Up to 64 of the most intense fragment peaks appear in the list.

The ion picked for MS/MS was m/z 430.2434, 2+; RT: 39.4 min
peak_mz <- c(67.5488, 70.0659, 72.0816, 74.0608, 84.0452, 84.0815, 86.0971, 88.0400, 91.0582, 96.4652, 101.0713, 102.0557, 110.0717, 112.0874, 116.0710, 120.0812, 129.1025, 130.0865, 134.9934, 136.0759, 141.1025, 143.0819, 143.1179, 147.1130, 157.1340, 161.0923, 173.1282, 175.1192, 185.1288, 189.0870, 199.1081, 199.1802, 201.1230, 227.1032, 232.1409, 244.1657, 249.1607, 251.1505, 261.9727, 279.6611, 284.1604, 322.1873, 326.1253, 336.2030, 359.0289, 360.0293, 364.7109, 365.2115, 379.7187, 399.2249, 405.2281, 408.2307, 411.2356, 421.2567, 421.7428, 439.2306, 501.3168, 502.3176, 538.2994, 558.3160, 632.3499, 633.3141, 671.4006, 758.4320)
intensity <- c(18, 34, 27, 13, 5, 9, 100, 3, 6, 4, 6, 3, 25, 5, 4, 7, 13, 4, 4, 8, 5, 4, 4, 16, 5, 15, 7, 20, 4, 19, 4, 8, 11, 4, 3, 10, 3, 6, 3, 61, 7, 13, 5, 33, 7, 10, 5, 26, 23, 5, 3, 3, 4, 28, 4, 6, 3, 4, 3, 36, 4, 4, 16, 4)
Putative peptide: TSLHVFR
Confidence: 0.99
Modifications: none
Calculated monoisotopic mass: 858.4712 Da
Mass error: +1.2 ppm
Intensity explained: 64%
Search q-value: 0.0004
Precursor neutral mass: 858.472 Da
Order taken from the database: none
Peak annotations:
72.0816 → Imm-V
74.0608 → a1
86.0971 → Imm-L/I
110.0717 → Imm-H
112.0874 → Imm-R-NH3
120.0812 → Imm-F
161.0923 → a2
173.1282 → int(SL-CO)
175.1192 → y1
189.0870 → b2
201.1230 → int(SL)
251.1505 → int(LH)
279.6611 → y4^2+
284.1604 → b3-H2O
322.1873 → y2
336.2030 → y5^2+
379.7187 → y6^2+
411.2356 → a4
421.2567 → y3
439.2306 → b4
538.2994 → b5
558.3160 → y4
671.4006 → y5
758.4320 → y6

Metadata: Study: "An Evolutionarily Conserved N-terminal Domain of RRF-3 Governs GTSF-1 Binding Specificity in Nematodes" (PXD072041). Species in the dataset: Caenorhabditis briggsae and Pristionchus pacificus. Sample conditions: material: whole animals (gravid adults); genotype: wild type; treatment: IgG control (rabbit IgG); time: adult; extract: immunoprecipitation. Protein digestion was performed with trypsin. Precursors were fragmented using HCD; instrument: Q Exactive Plus.